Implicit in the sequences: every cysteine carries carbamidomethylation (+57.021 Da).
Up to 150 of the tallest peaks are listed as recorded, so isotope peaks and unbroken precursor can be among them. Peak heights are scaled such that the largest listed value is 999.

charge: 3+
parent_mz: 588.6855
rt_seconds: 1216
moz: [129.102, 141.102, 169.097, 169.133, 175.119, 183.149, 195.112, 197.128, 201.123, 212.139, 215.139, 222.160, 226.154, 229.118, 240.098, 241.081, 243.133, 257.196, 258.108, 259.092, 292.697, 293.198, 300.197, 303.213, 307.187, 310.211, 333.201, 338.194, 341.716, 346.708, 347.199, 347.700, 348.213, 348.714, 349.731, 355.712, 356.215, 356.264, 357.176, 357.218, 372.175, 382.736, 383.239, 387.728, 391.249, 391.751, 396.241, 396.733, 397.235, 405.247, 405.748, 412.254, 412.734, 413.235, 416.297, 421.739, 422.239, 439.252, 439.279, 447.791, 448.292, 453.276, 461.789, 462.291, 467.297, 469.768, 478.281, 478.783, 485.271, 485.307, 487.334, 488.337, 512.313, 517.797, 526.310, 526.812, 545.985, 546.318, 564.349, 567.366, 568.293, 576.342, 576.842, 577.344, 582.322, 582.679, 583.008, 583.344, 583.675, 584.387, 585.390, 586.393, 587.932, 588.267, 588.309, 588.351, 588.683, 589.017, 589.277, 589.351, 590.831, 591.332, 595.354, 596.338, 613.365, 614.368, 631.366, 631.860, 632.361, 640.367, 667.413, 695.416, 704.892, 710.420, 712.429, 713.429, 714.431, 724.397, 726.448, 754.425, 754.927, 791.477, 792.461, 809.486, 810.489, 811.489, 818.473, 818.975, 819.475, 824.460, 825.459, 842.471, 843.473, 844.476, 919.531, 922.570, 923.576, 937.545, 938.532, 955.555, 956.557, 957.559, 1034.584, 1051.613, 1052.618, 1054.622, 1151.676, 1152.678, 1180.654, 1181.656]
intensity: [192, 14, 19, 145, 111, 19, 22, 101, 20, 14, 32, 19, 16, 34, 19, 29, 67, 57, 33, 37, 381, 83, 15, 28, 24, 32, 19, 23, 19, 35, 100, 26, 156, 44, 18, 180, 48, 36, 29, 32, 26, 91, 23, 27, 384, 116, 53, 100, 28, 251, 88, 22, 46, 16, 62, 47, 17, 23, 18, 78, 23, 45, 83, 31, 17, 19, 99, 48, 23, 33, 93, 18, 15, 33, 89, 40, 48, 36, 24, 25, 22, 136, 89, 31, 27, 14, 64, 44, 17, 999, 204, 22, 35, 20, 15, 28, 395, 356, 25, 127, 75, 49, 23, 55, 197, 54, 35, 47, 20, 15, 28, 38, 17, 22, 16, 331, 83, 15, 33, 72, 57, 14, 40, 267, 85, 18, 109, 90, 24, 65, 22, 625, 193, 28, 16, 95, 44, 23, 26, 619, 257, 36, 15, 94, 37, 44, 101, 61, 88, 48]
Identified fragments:
mz,ion
584.387,y5
842.471,y7
955.555,y8
588.683,precursor 3+
292.697,y5 2+
589.017,precursor 3+ isotope
713.429,y6
809.486,b7
956.557,y8 isotope
405.247,b7 2+
585.390,y5 isotope
613.365,b5
843.473,y7 isotope
129.102,b2 2+
355.712,b6 2+
348.213,y6-H2O 2+
169.133,PV-CO internal
576.342,y10 2+
589.351,precursor 3+ 2nd isotope
175.119,y1
818.473,y14 2+
1151.676,y10
197.128,PV internal
396.733,b7-NH3 2+
347.199,b6-NH3 2+
478.281,y8 2+
922.570,b8
1051.613,b9
487.334,y4
818.975,y14 2+ isotope
576.842,y10 2+ isotope
526.310,b9 2+
1180.654,b10
405.748,b7 2+ isotope
810.489,b7 isotope
461.789,b8 2+
293.198,y5 2+ isotope
714.431,y6 isotope
590.831,b10 2+
754.425,y13 2+
243.133,IE internal
824.460,y7-H2O
583.008,precursor-NH3 3+
416.297,y3
1152.678,y10 isotope
257.196,b2
754.927,y13 2+ isotope
596.338,b5-NH3
614.368,b5 isotope
396.241,b7-H2O 2+
591.332,b10 2+ isotope
1181.656,b10 isotope
356.215,b6 2+ isotope
545.985,y14 3+
478.783,y8 2+ isotope
421.739,y7 2+
631.860,y11-NH3 2+
412.734,y7-H2O 2+
453.276,b8-NH3 2+
348.714,y6-H2O 2+ isotope
1054.622,y9
583.344,precursor-NH3 3+ isotope
923.576,b8 isotope
526.812,b9 2+ isotope
792.461,b7-NH3
695.416,y6-H2O
259.092,EE internal
1052.618,b9 isotope
546.318,y14 3+ isotope
957.559,y8 2nd isotope
356.264,b3
631.366,y11-H2O 2+
346.708,b6-H2O 2+
229.118,VE internal
517.797,b9-NH3 2+
485.307,b4
258.108,EQ internal
310.211,PVI internal
215.139,IE-CO internal
577.344,y10 2+ 2nd isotope
462.291,b8 2+ isotope
241.081,EE-H2O internal
357.176,VEQ internal
303.213,y2
397.235,b7-NH3 2+ isotope
844.476,y7 2nd isotope
582.322,b10-NH3 2+
347.700,b6-NH3 2+ isotope
372.175,IEE internal
938.532,y8-NH3
819.475,y14 2+ 2nd isotope
307.187,b5 2+
595.354,b5-H2O
485.271,KVEQ internal
439.252,PVIE internal
937.545,y8-H2O
710.420,b6
568.293,PVIEE internal
586.393,y5 2nd isotope
825.459,y7-H2O isotope
632.361,y11-NH3 2+ isotope
201.123,VE-CO internal
240.098,EQ-H2O internal
169.097,PA internal
469.768,y8-NH3 2+
488.337,y4 isotope
811.489,b7 2nd isotope
422.239,y7 2+ isotope
583.675,precursor-NH3 3+ 2nd isotope
467.297,b4-H2O
704.892,y12 2+
413.235,y7-H2O 2+ isotope
640.367,y11 2+
1034.584,b9-NH3
791.477,b7-H2O
141.102,PA-CO internal
582.679,precursor-H2O 3+
Top hit: KKVEQPVIEEPALKR, 0.99
Theoretical neutral mass: 1763.0305 Da; Bonds covered: 14 of 14; Protein: Lysine-rich nucleolar protein 1 (KNOP1, Q1ED39); Residues: 274-288; Species: Homo sapiens; Order not shown by the fragments: none

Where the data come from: This one is from Homo sapiens. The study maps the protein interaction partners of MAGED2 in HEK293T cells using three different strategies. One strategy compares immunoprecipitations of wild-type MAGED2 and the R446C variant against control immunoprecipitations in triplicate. The protease here was trypsin. Fragmentation | HCD.